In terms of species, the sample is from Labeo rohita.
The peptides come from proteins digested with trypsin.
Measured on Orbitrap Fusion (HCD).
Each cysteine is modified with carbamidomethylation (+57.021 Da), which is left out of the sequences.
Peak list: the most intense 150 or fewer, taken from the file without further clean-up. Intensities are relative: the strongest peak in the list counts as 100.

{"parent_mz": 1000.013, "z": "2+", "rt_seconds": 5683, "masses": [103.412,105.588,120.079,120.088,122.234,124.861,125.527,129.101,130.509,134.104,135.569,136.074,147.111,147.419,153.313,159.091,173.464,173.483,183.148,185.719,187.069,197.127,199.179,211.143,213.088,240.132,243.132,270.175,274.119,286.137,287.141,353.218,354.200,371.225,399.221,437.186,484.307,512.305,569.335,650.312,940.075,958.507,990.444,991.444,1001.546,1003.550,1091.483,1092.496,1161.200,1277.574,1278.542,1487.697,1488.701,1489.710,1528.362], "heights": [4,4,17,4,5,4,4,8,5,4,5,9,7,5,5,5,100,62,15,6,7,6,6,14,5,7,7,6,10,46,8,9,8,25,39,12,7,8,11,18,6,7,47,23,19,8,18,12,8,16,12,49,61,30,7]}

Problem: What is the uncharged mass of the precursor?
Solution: It is 1998.011 Da, since (m/z − 1.00728) × 2 gives that value.

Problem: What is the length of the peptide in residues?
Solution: It contains 18 residues.

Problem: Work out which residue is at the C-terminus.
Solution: Residue: lysine (K).

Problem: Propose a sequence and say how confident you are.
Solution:
- EGVILPIWTPENPSFGDK	secure, 99%

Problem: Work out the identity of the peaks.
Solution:
  120.079 imm F
  129.101 y1-H2O
  147.111 y1
  159.091 imm W
  187.069 b2
  286.137 b3
  287.141 b3 M+1
  371.225 a4
  399.221 b4
  484.307 a5
  512.305 b5
  650.312 y6
  990.444 y9
  991.444 y9 M+1
  1091.483 y10
  1092.496 y10 M+1
  1277.574 y11
  1487.697 y13
  1488.701 y13 M+1
  1489.710 y13 M+2

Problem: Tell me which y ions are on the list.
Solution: y1, y6, y9, y10, y11 and y13.

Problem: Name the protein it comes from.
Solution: Sodium calcium exchanger 1-like isoform X1 (ROHU_020678, A0A498MX85), residues 79 to 96 (not unique: other genes encoding it, 1).